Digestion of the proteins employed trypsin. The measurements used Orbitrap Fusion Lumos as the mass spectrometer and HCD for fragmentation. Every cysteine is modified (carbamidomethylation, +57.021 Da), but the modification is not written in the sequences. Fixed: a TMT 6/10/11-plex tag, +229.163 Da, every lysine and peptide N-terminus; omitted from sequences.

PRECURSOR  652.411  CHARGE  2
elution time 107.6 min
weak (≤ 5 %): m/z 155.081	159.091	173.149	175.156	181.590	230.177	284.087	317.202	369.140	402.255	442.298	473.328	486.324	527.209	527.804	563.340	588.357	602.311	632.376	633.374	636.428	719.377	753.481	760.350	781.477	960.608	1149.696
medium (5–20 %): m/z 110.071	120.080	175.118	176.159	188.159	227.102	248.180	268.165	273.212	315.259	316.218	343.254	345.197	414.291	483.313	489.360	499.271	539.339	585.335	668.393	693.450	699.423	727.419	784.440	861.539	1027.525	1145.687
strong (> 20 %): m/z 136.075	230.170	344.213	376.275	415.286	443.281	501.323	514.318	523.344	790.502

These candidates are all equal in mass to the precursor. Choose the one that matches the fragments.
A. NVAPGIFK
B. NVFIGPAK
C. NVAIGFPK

NVAPGIFK, candidate A. The number of matched b and y ions is 12 for A, 5 for B and 8 for C.

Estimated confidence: 99%
Peak labels: {"230.17": "cleaved tag", "376.28": "y1", "790.50": "y5", "344.21": "b1", "443.28": "b2", "514.32": "b3", "415.29": "a2", "523.34": "y2", "861.54": "y6", "316.22": "a1", "693.45": "y4", "668.39": "b5", "120.08": "imm F", "268.17": "internal VAP", "636.43": "y3", "486.32": "a3", "781.48": "b6", "155.08": "internal PG", "960.61": "y7", "753.48": "a6"}